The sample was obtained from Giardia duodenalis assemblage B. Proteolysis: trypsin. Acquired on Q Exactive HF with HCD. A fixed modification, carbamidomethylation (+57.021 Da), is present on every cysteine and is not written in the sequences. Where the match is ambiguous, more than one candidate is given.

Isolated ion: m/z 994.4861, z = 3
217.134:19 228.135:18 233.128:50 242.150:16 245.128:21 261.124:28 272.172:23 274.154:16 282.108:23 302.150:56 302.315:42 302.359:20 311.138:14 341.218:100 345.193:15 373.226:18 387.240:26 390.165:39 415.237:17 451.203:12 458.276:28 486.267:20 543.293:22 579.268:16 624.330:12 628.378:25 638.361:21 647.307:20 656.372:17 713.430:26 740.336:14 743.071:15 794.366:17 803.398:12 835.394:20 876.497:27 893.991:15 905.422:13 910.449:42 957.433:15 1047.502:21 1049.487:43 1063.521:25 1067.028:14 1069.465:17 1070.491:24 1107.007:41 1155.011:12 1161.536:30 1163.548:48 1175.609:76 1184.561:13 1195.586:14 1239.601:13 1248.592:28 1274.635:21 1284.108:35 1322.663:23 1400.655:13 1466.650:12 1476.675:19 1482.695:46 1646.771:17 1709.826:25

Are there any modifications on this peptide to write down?
Modifications to report: none.

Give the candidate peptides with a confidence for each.
GPFLAGILDGSSGYGLSDINHGLECYIR - 99%

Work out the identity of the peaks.
int(LAG) at 242.150, a3 at 274.154, b3 at 302.150, a4 at 387.240, b4 at 415.237, a5 at 458.276, b5 at 486.267, b6 at 543.293, a7 at 628.378, b7-H2O at 638.361, b7 at 656.372, y5 at 740.336, y15++ at 905.422, y7 at 910.449, y8 at 1047.502, y19++ at 1049.487, y20++ at 1107.007, y21-NH3++ at 1155.011, y9 at 1161.536, y21++ at 1163.548, y23-H2O++ at 1239.601, y23++ at 1248.592, y10 at 1274.635, y24++ at 1284.108, y12 at 1476.675, y14 at 1646.771

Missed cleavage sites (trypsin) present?
Missed sites: 0.

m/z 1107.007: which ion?
Peak at m/z 1107.007, assigned y20++: the last 20 residues (DGSSGYGLSDINHGLECYIR), charge 2+.

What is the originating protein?
Hom-end-associated Hint domain-containing protein (QR46_3284, A0A132NRR5), residues 304 to 331.

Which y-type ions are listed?
y5, y7, y8, y9, y10, y12, y14, y15, y19, y20, y21, y23 and y24.